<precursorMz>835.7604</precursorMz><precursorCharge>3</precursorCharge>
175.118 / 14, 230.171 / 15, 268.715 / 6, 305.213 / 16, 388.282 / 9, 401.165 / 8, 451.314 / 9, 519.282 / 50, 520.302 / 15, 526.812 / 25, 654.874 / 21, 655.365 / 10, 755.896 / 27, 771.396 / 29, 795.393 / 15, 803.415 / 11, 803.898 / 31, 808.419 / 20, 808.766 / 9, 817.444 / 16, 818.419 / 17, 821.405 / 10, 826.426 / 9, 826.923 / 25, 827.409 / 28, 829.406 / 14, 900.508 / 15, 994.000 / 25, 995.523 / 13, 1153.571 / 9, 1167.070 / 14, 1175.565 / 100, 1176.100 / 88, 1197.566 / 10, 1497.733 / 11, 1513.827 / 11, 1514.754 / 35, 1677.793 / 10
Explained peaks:
175.118,y1
519.282,y5
654.874,y9++
755.896,y11++
520.302,b2
1197.566,b9
994.000,b13++
305.213,whole tag
Suggested sequence: [TMTpro]-SQTSTADSDLK[TMTpro]EDGISSR (prob. 0.90)
Molecular formula: C90[13C]14H175N25[15N]4O41
Theoretical neutral mass: 2504.2851 Da
Mass error: -10.3 ppm
Intensity explained: 22%
Bonds covered: 5 of 17
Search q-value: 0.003
Species: Homo sapiens
Residues the ladder does not order: S1-Q2, T3-D7, S8-D9, L10-D13, G14-S17

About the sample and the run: Species in the dataset: Homo sapiens and Bos taurus. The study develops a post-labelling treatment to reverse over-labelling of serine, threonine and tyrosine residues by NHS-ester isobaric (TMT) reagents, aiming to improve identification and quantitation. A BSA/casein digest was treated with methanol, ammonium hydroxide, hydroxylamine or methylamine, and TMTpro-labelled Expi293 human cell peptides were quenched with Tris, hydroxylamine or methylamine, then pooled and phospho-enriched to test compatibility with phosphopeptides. Experimental condition: strain: Expi293; material: cell line tryptic peptides; treatment: Tris quench. For digestion, trypsin was used. The measurements used Orbitrap Ascend as the mass spectrometer and HCD for fragmentation.